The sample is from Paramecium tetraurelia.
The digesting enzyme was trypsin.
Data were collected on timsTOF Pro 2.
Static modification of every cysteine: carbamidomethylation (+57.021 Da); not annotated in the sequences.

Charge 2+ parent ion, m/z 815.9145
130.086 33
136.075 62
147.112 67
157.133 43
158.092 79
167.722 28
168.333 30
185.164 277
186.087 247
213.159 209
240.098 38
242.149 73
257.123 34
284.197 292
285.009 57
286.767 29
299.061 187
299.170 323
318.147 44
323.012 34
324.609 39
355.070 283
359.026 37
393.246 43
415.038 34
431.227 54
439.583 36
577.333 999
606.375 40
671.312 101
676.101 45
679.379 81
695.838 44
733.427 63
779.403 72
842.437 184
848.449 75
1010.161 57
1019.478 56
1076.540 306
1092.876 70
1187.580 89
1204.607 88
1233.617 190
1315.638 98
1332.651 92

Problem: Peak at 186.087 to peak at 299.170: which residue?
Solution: Gap of 113.083 observed, consistent with residue mass 113.084 for leucine or isoleucine (L/I).

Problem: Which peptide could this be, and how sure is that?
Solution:
- NAIQQSFYTGQFVK, confident

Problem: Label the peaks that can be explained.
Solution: 130.086 y1-NH3, 136.075 imm. Y, 147.112 y1, 158.092 a2, 186.087 b2, 299.170 b3, 393.246 y3, 679.379 y6, 842.437 y7, 1076.540 y9, 1187.580 y10-NH3, 1204.607 y10, 1315.638 y11-NH3, 1332.651 y11

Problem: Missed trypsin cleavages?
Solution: The peptide contains none.

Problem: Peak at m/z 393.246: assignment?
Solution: m/z 393.246 corresponds to y3, i.e. the last 3 residues (FVK), charge 1+.